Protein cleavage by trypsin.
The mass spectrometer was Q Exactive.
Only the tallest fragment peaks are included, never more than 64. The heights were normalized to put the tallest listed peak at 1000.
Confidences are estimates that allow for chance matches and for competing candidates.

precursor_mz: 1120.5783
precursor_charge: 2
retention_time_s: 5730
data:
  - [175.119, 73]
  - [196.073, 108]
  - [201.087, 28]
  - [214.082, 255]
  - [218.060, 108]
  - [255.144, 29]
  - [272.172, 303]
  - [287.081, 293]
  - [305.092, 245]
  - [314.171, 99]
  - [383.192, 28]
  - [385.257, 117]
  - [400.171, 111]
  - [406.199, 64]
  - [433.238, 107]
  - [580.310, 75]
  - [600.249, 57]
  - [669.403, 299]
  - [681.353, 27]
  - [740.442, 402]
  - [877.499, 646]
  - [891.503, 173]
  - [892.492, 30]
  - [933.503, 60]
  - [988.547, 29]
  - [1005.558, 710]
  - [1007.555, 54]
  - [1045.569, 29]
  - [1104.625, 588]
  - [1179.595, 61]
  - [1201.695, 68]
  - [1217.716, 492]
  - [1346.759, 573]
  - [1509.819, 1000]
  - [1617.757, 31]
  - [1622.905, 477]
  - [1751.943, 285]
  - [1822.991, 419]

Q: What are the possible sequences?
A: GC[+57.0215]SIAELYELVQHAGNILPR [0.99]

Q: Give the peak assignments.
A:
1509.82 y13
1005.56 y9
877.50 y8
1104.63 y10
1346.76 y12
1217.72 y11
1622.91 y14
1822.99 y16
740.44 y7
272.17 y2
669.40 y6
287.08 b3-H2O
1751.94 y15
305.09 b3
385.26 y3
218.06 b2
314.17 int. IAE
175.12 y1
406.20 int. ELY
600.25 b6-H2O
255.14 y2-NH3
201.09 int. AE

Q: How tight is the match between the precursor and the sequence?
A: Theory gives m/z 1120.5782; the error is then 0.0 ppm.

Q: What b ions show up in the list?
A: b2 and b3.

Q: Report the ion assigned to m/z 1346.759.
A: Peak at m/z 1346.759, assigned y12: the last 12 residues (ELVQHAGNILPR), charge 1+.